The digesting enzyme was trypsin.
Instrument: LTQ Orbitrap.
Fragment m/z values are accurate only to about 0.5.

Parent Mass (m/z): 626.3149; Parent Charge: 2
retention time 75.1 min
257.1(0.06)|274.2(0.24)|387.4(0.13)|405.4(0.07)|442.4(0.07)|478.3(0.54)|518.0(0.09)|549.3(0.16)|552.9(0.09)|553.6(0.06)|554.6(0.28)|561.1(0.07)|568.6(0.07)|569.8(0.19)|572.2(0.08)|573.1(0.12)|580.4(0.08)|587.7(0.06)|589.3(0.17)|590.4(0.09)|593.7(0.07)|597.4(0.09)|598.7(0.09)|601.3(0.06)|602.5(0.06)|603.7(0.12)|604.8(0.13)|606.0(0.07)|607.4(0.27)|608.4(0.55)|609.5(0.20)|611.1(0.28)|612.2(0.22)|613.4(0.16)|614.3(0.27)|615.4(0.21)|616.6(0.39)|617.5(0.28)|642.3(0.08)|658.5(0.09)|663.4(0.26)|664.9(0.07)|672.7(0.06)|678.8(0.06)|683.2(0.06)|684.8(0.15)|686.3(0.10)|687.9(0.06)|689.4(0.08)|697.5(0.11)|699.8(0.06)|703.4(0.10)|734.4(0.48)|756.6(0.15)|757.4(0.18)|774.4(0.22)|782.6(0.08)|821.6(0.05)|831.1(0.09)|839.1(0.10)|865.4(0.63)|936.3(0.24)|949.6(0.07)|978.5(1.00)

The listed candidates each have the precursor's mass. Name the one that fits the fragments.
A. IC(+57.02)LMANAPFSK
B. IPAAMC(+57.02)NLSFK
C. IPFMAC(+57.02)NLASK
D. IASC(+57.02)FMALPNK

Chosen: A (IC(+57.02)LMANAPFSK). Matches among the b and y ions: 13 for A, 2 for B, 1 for C and 1 for D.

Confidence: confident
Peak annotations: 257.1 is b2-NH3 | 274.2 is b2 | 387.4 is b3 | 478.3 is y4 | 549.3 is y5 | 569.8 is y10++ | 589.3 is b5 | 663.4 is y6 | 686.3 is b6-NH3 | 703.4 is b6 | 734.4 is y7 | 757.4 is b7-NH3 | 774.4 is b7 | 865.4 is y8 | 978.5 is y9